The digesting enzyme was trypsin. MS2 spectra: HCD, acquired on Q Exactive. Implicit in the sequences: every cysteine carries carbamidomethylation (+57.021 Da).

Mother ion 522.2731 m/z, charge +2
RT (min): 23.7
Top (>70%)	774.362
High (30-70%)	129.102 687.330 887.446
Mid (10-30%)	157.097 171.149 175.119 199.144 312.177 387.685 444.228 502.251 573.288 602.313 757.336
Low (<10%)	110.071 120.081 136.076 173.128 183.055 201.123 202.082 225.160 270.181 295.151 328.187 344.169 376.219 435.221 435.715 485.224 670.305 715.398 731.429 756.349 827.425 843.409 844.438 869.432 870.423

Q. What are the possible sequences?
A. GVLSNAW(+3.99)HR, 90%

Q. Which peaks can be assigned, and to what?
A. 774.36 -> y_6, 129.10 -> a_2, 887.45 -> y_7, 687.33 -> y_5, 157.10 -> b_2, 175.12 -> y_1, 573.29 -> y_4, 502.25 -> y_3, 312.18 -> y_2, 444.23 -> y_7 2+, 387.69 -> y_6 2+, 757.34 -> y_6-NH3, 485.22 -> y_3-NH3, 201.12 -> int(LS), 270.18 -> b_3, 870.42 -> y_7-NH3, 173.13 -> int(LS-CO), 344.17 -> y_5 2+, 670.31 -> y_5-NH3, 756.35 -> y_6-H2O, 869.43 -> b_8, 295.15 -> y_2-NH3, 435.72 -> y_7-NH3 2+, 110.07 -> immonium H, 202.08 -> int(SN)

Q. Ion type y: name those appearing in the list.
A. y1, y2, y3, y4, y5, y6 and y7.

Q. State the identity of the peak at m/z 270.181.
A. The ion observed at m/z 270.181 is b_3. It represents the first 3 residues (GVL), charge 1+.